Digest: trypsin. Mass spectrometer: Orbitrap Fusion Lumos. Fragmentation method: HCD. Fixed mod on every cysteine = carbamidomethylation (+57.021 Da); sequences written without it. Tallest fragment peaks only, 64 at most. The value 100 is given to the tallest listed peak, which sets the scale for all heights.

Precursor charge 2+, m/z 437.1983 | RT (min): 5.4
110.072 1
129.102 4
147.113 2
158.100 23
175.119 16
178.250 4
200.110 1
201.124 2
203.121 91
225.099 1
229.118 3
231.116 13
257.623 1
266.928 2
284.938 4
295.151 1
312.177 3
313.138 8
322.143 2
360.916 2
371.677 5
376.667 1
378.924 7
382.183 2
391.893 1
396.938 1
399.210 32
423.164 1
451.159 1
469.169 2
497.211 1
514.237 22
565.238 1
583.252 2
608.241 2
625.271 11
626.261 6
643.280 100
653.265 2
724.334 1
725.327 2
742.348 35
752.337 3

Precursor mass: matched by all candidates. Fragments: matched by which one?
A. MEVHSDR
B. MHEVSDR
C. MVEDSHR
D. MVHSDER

Best fit: C
Matched b and y ions stand at 6 for A, 4 for B, 10 for C and 6 for D.

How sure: secure
Interpreted peaks:
* 643.28 = y5
* 203.12 = a2
* 742.35 = y6
* 399.21 = y3
* 514.24 = y4
* 175.12 = y1
* 231.12 = b2
* 625.27 = y5-H2O
* 313.14 = y5-H2O 2+
* 371.68 = y6 2+
* 312.18 = y2
* 229.12 = internal-VE
* 201.12 = internal-VE-CO
* 322.14 = y5 2+
* 469.17 = internal-EDSH
* 382.18 = y3-NH3
* 725.33 = y6-NH3
* 497.21 = y4-NH3
* 724.33 = y6-H2O
* 295.15 = y2-NH3
* 225.10 = internal-SH
* 110.07 = imm(H)
* 257.62 = y4 2+